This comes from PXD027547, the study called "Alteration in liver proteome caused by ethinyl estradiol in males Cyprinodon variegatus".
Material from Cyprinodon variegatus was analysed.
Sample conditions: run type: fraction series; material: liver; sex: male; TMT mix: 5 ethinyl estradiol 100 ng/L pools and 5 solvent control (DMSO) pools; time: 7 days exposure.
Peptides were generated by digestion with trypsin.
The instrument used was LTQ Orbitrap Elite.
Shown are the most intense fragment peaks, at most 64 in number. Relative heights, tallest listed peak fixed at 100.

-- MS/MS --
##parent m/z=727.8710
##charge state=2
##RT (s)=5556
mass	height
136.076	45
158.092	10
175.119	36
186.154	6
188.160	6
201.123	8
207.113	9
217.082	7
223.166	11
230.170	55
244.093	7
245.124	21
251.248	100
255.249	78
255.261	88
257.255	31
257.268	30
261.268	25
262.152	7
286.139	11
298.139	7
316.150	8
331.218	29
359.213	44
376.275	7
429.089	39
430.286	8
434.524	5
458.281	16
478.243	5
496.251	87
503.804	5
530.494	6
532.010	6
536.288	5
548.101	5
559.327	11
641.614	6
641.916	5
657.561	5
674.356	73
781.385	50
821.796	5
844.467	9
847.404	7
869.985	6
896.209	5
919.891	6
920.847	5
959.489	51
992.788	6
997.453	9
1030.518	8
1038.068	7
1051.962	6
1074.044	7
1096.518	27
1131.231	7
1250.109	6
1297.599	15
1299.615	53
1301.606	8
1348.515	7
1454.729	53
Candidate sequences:
1. (+229.16)-EVTDIGDAYSR, probability 99%
Modified residues: a TMT 6/10/11-plex tag on the N-terminus
Formula: C59[13C]4H100N15[15N]O23
Intensity explained: 53%
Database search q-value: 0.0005
Precursor neutral mass: 1453.727 Da
Annotation: 175.12 [y1] | 262.15 [y2] | 496.25 [y4] | 781.39 [y7] | 997.45 [y9] | 1096.52 [y10] | 359.21 [b1] | 458.28 [b2] | 559.33 [b3] | 674.36 [b4] | 844.47 [b6] | 959.49 [b7] | 1030.52 [b8] | 158.09 [y1-NH3] | 245.12 [y2-NH3] | 478.24 [y4-H2O] | 331.22 [a1] | 430.29 [a2] | 1454.73 [precursor] | 201.12 [int. VT] | 217.08 [int. TD] | 244.09 [int. GDA] | 286.14 [int. DIG] | 298.14 [int. VTD-H2O] | 316.15 [int. VTD] | 136.08 [imm. Y] | 230.17 [whole tag]